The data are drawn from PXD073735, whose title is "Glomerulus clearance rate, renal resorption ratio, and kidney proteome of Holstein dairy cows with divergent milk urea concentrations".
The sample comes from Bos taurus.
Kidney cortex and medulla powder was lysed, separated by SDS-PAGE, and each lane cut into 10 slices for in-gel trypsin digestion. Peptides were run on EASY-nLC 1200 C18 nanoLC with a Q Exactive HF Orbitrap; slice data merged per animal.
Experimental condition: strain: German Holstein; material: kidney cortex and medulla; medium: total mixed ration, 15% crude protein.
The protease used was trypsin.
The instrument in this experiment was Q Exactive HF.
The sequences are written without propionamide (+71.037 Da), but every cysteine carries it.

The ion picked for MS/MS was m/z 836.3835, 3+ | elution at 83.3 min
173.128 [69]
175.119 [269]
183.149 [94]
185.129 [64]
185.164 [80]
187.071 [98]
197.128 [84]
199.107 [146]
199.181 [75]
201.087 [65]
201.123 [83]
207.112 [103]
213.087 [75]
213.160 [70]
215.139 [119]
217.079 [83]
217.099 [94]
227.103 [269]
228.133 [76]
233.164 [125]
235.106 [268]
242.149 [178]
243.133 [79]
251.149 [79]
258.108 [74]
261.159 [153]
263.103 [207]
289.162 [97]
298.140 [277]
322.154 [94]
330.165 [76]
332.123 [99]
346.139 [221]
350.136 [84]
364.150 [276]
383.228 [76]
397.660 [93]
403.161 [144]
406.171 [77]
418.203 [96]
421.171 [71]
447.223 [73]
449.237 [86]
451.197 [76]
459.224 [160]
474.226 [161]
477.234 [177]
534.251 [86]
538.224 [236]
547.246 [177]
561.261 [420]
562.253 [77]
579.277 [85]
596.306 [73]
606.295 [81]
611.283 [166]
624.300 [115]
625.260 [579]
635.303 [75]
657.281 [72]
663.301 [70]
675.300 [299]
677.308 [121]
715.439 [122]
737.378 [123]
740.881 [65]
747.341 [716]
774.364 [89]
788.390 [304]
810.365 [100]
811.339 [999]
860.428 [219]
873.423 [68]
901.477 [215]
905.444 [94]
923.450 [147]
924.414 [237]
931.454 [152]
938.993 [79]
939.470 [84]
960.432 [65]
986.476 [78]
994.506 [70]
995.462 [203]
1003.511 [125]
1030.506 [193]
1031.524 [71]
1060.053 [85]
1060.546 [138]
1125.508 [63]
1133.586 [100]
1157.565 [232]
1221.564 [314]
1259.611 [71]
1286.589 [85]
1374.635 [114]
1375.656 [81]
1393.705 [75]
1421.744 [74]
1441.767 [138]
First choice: FSEIFLGEFDTPEAIWSSEM(ox)R
How sure: 0.99
Modifications: oxidation on M20
Formula: C114H163N25O37S
Precursor mass error: -3.0 ppm
Intensity explained: 51%
Cleavages seen: 15 of 20
Protein: DnaJ heat shock protein family (Hsp40) member C13 (DNAJC13, A0AAA9SZH0)
Residues: 1247-1267
Measured neutral mass: 2506.129 Da
Ions assigned:
m/z 175.12: y1
m/z 322.15: y2
m/z 451.20: y3
m/z 538.22: y4
m/z 625.26: y5
m/z 811.34: y6
m/z 406.17: y6^2
m/z 924.41: y7
m/z 995.46: y8
m/z 1221.56: y10
m/z 611.28: y10^2
m/z 235.11: b2
m/z 364.15: b3
m/z 477.23: b4
m/z 624.30: b5
m/z 737.38: b6
m/z 923.45: b8
m/z 1286.59: b11
m/z 474.23: y4-CH4SO
m/z 561.26: y5-CH4SO
m/z 747.34: y6-CH4SO
m/z 397.66: y6-NH3^2
m/z 860.43: y7-CH4SO
m/z 217.10: b2-H2O
m/z 346.14: b3-H2O
m/z 459.22: b4-H2O
m/z 606.30: b5-H2O
m/z 905.44: b8-H2O
m/z 207.11: a2
m/z 449.24: a4
m/z 596.31: a5
m/z 298.14: internal-PEA
m/z 330.17: internal-SEI
m/z 447.22: internal-FLGE